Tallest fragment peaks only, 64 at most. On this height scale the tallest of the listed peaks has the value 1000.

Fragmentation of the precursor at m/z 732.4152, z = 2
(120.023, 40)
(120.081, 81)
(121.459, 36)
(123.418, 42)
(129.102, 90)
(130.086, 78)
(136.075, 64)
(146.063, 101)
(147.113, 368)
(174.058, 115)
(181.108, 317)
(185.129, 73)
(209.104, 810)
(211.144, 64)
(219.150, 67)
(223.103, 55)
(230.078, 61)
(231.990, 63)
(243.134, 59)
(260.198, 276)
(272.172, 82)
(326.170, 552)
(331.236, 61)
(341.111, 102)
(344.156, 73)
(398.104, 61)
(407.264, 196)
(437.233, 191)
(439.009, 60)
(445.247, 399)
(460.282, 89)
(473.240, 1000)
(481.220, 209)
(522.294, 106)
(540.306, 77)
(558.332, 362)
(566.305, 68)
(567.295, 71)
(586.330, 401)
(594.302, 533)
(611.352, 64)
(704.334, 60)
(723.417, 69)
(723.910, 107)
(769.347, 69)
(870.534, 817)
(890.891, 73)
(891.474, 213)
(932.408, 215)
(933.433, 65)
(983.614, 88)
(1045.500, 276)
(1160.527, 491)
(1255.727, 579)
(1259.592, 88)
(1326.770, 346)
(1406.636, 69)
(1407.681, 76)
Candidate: HASNALPSLIEALK, probability 0.99
Formula: C65H110N18O20
Theoretical neutral mass: 1462.8144 Da
Backbone bonds with an ion: 9 of 13
Order not shown by the fragments: S3-A5, P7-L9
Assignments:
147.113	y1
260.198	y2
331.236	y3
460.282	y4
870.534	y8
983.614	y9
1255.727	y12
1326.770	y13
209.104	b2
481.220	b5
594.302	b6
891.474	b9
129.102	y1-18
130.086	y1-17
437.233	b9-18^2
181.108	a2
566.305	a6
723.417	precursor-18^2
723.910	precursor-17^2
185.129	int(AL)
211.144	int(LP)
243.134	int(IE)
344.156	int(ASNA)
540.306	int(PSLIE)

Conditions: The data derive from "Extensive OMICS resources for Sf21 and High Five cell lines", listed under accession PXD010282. The study's record names Spodoptera frugiperda and Trichoplusia ni. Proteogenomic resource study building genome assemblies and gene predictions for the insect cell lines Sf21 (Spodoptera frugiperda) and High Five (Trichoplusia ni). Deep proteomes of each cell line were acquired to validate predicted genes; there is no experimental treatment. Digestion of the proteins employed trypsin. Fragment m/z values are singly charged equivalents where a charge could be assigned, and as recorded otherwise.